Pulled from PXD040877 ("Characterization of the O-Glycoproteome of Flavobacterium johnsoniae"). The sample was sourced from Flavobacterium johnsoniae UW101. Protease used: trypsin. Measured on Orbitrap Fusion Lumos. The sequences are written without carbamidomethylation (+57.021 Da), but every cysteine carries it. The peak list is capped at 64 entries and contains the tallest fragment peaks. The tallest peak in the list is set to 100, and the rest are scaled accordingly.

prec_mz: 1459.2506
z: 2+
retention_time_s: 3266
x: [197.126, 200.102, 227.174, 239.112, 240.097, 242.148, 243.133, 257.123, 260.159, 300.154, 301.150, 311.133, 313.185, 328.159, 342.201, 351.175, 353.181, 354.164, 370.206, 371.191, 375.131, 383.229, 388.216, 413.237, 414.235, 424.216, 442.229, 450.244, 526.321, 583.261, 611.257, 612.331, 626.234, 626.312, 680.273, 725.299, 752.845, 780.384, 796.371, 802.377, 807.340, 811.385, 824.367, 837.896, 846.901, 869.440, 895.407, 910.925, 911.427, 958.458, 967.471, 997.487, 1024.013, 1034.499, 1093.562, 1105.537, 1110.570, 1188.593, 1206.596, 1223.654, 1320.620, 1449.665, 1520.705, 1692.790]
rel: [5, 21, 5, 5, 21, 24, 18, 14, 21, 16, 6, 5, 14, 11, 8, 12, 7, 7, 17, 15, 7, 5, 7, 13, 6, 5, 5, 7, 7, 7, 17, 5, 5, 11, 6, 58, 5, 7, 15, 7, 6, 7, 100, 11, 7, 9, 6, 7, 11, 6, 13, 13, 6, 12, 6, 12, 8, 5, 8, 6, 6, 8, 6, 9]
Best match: VCDVHNVPLATNEATAQLLLDAIAQQL, probability 0.99
Backbone bonds with an ion: 17 of 26
Species: Flavobacterium johnsoniae
Measured neutral mass: 2916.487 Da
Stretches of unproven order: V1-D3, V4-H5, P8-L9, L20-A24, Q26-L27
Interpreted peaks:
- 197.126: internal VP
- 200.102: internal AQ
- 227.174: internal LL
- 242.148: y2-H2O
- 243.133: y2-NH3
- 257.123: internal QQ
- 260.159: y2
- 300.154: internal LDA
- 301.150: internal TAQ
- 313.185: internal AQL
- 328.159: internal AQQ
- 342.201: internal LLD
- 351.175: internal VHN
- 370.206: y3-H2O
- 371.191: y3-NH3
- 375.131: b3
- 383.229: internal PLAT
- 388.216: y3
- 413.237: internal LLDA
- 414.235: internal TAQL
- 442.229: y4-NH3
- 450.244: internal VHNV
- 583.261: a5
- 611.257: b5
- 626.312: internal PLATNE
- 725.299: b6
- 796.371: a7
- 802.377: b15-H2O²⁺
- 807.340: b7-NH3
- 811.385: b15²⁺
- 824.367: b7
- 837.896: b16-H2O²⁺
- 846.901: b16²⁺
- 910.925: b17²⁺
- 911.427: b17²⁺+i
- 958.458: b18-H2O²⁺
- 967.471: b18²⁺
- 1024.013: b19²⁺
- 1034.499: b9
- 1105.537: b10
- 1206.596: b11
- 1320.620: b12
- 1449.665: b13
- 1520.705: b14
- 1692.790: b16